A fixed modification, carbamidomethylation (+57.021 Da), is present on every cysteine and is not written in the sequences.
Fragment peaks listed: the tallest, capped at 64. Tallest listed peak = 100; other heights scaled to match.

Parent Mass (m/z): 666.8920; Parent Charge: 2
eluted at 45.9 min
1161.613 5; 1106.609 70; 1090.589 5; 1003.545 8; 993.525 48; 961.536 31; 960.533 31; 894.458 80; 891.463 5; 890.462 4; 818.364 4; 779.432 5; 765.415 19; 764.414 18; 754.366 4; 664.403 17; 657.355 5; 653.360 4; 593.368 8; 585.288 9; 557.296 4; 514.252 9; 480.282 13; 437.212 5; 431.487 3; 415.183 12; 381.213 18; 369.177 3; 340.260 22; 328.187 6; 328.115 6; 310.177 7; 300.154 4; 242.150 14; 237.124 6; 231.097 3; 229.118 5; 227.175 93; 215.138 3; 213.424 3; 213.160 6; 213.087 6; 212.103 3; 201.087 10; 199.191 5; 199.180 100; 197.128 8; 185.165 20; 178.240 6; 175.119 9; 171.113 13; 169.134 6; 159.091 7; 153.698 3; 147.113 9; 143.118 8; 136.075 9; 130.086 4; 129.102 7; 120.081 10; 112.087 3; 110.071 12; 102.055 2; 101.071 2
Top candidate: IILVDDALVAYK
Conf.: 99%
Chemical formula: C63H105N13O18
Precursor mass error: -0.5 ppm
Bonds covered: 10 of 11
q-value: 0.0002
Protein: UDP-N-acetylmuramoyl-tripeptide--D-alanyl-D-alanine ligase (murF, A0A2D3LIR2)
Residues: 69-80
Protein's organism: Prevotella intermedia
Precursor neutral mass: 1331.769 Da
Fragment annotation:
- y(1)-H2O, 129.102
- y(1)-NH3, 130.086
- Imm-Y, 136.075
- internal VA-CO, 143.118
- y(1), 147.113
- internal VA, 171.113
- internal LV-CO, 185.165
- a(2), 199.180
- internal LV, 213.160
- b(2), 227.175
- internal DAL, 300.154
- y(2), 310.177
- internal LVD, 328.187
- b(3), 340.260
- y(3), 381.213
- internal DDAL, 415.183
- y(4), 480.282
- y(5), 593.368
- y(6), 664.403
- y(7), 779.432
- y(8), 894.458
- y(9), 993.525
- y(10), 1106.609

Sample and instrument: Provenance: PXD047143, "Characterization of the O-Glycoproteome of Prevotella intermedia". The sample derives from Prevotella intermedia ATCC 25611 = DSM 20706. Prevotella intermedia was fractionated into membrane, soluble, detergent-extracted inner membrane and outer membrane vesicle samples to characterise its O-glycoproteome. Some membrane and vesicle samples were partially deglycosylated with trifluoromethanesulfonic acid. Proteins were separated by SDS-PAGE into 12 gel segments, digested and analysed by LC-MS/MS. The sample: strain: ATCC 25611. The proteins had been digested by trypsin. Tandem mass spectra were obtained on Orbitrap Fusion Lumos by means of HCD fragmentation.